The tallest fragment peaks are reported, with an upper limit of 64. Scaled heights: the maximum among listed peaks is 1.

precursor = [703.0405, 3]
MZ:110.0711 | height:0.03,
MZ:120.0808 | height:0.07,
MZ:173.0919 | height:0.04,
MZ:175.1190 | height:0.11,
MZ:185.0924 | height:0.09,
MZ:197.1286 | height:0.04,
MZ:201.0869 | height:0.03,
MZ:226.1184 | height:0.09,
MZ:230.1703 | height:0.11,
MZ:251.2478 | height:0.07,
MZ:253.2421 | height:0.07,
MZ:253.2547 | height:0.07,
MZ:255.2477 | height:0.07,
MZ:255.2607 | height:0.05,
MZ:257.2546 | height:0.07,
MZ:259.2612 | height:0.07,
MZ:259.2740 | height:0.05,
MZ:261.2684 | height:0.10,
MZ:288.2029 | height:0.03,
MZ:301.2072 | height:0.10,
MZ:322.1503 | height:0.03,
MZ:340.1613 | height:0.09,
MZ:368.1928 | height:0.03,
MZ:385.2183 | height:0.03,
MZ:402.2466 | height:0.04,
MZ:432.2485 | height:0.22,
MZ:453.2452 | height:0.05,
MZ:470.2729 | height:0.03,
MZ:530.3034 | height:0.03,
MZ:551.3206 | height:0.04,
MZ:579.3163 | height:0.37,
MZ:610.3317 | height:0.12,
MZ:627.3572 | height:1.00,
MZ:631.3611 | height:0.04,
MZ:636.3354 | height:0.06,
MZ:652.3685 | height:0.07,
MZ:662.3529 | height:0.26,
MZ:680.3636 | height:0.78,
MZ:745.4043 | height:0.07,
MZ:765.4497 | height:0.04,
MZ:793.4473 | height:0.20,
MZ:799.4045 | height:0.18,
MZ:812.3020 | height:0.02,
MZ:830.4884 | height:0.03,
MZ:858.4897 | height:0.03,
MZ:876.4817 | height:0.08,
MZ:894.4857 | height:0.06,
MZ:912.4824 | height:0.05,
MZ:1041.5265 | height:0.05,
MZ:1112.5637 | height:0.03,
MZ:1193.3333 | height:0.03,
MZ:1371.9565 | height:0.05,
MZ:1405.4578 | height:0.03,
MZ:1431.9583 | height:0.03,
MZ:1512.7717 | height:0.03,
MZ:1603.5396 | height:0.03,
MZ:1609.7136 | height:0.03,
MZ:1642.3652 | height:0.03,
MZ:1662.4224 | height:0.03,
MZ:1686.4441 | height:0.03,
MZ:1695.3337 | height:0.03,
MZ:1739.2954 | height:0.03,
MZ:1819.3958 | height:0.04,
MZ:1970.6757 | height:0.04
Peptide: (tmt)-AMFTITTAEIGDPQNLR
Confidence in the match: 0.99
Competing matches: none
Modifications: a TMT 6/10/11-plex tag on the N-terminus | Molecular formula: C89[13C]4H152N23[15N]O29S | Monoisotopic mass: 2106.0982 Da | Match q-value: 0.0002 | Protein's organism: Mytilus galloprovincialis
Ions assigned: {"imm(F)": 120.08, "internal TA": 173.09, "y1": 175.12, "internal AE": 201.09, "internal PQ": 226.12, "intact tag": 230.17, "y2": 288.20, "b1": 301.21, "internal PQN": 340.16, "y3-NH3": 385.22, "y3": 402.25, "b2": 432.25, "internal PQNL": 453.25, "y4": 530.30, "a3": 551.32, "b3": 579.32, "y5-NH3": 610.33, "y5": 627.36, "a4": 652.37, "b4-H2O": 662.35, "b4": 680.36, "a5": 765.45, "b5": 793.45, "y7": 799.40, "b6-H2O": 876.48, "y8": 912.48, "y9": 1041.53, "y10": 1112.56}

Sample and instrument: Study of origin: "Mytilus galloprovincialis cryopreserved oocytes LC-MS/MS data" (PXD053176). The analysed material came from Mytilus galloprovincialis. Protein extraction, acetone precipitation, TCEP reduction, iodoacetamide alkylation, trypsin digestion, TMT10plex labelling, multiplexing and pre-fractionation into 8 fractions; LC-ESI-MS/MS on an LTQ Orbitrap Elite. The sample: material: oocytes; multiplexed conditions: seawater control, DMSO 1.5 M, ethylene glycol 1.5 M, each cryoprotectant with flash freezing or monitored slow freezing; fraction: 6. Proteolytic enzyme: trypsin. Acquired on LTQ Orbitrap Elite.